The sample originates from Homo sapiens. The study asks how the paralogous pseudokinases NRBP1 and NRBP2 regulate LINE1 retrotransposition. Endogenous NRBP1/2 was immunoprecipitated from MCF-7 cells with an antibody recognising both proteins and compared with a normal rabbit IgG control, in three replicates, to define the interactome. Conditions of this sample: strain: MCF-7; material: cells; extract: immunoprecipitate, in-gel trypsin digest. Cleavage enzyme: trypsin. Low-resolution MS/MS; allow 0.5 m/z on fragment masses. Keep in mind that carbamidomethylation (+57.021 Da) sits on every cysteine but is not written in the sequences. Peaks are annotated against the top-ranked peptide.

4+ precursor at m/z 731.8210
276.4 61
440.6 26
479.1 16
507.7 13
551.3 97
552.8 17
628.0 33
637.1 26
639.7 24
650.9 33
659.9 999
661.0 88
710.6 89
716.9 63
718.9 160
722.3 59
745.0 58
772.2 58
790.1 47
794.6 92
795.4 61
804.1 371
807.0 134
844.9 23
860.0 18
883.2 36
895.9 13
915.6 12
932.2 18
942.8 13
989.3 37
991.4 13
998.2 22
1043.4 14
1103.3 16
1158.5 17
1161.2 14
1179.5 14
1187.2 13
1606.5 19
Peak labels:
y(5)++	276.4
y(5)	551.3
y(12)++	659.9
b(13)++	718.9
y(14)++	745.0
y(15)++	794.6
b(15)++	804.1
y(23)+++	807.0
ID: YDDLPHYGGM[+15.9949]DGVGIPSTM[+15.9949]YGDPHAAR
Confidence: 0.90
Modifications: oxidation on M10 and oxidation on M19
Formula: C126H182N34O43S2
Monoisotopic mass: 2923.2541 Da
Precursor error: +0.3 ppm
Explained intensity: 67%
Cleavages seen: 5 of 26
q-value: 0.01
Observed mass: 2923.255 Da
Residues the ladder does not order: Y1-L4, P5-G12, G14-I15, P16-D22, P23-R27